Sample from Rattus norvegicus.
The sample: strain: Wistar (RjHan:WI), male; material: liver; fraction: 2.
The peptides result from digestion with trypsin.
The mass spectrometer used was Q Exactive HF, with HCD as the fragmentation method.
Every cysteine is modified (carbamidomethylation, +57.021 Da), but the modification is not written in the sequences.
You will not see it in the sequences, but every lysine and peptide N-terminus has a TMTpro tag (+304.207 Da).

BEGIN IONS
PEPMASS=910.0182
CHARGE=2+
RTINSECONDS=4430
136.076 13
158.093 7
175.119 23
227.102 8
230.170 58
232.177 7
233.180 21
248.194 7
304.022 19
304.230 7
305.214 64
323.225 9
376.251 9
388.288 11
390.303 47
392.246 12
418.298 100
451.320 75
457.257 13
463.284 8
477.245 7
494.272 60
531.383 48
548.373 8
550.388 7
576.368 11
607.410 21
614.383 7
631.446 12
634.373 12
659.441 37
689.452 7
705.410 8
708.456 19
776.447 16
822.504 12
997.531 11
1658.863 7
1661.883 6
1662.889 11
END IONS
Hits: {"LLQYCETGVK": 0.99}
Matched intensity: 55%
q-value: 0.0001
Source protein: 10-formyltetrahydrofolate dehydrogenase (Aldh1l2, A0A8I5ZRH3)
Neutral mass: 1818.022 Da
Identified fragments: 451.320 = y1 | 550.388 = y2 | 607.410 = y3 | 708.456 = y4 | 997.531 = y6 | 418.298 = b1 | 531.383 = b2 | 659.441 = b3 | 822.504 = b4 | 390.303 = a1 | 631.446 = a3 | 136.076 = immonium Y | 305.214 = cleaved tag